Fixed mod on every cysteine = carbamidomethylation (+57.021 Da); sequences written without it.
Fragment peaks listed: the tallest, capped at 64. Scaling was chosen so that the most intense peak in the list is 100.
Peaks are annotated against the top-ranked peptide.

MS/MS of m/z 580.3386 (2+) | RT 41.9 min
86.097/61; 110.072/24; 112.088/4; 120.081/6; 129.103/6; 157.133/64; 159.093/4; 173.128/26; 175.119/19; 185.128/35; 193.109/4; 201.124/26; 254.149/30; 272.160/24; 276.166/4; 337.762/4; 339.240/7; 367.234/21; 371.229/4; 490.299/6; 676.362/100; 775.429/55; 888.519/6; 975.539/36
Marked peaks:
- 86.097: imm. L/I
- 112.088: imm. R-NH3
- 157.133: a2
- 173.128: int LS-CO
- 175.119: y1
- 185.128: b2
- 201.124: int LS
- 254.149: b3-H2O
- 272.160: b3
- 276.166: y2
- 367.234: b4-H2O
- 490.299: y4
- 676.362: y6
- 775.429: y7
- 888.519: y8
- 975.539: y9
Peptide: ALSLVGETLTR 99%
Modified residues: none
Elemental formula: C50H90N14O17
Source protein: Uroporphyrinogen decarboxylase (hemE, B8GW41)
Residues: 123-133
Precursor neutral mass: 1158.663 Da
Stretches of unproven order: A1-L2, G6-E7, T8-L9

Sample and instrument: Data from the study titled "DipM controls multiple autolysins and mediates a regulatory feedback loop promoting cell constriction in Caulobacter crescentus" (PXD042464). Species sampled: Caulobacter vibrioides. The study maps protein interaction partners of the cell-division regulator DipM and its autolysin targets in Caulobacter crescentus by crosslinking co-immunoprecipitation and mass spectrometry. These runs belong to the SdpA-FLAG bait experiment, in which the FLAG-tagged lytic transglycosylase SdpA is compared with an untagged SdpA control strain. Sample details: strain: NA1000 derivative; material: cells; extract: anti-FLAG co-immunoprecipitation after formaldehyde crosslinking. Peptides were generated by digestion with trypsin. MS/MS on Q Exactive Plus, fragmentation by HCD.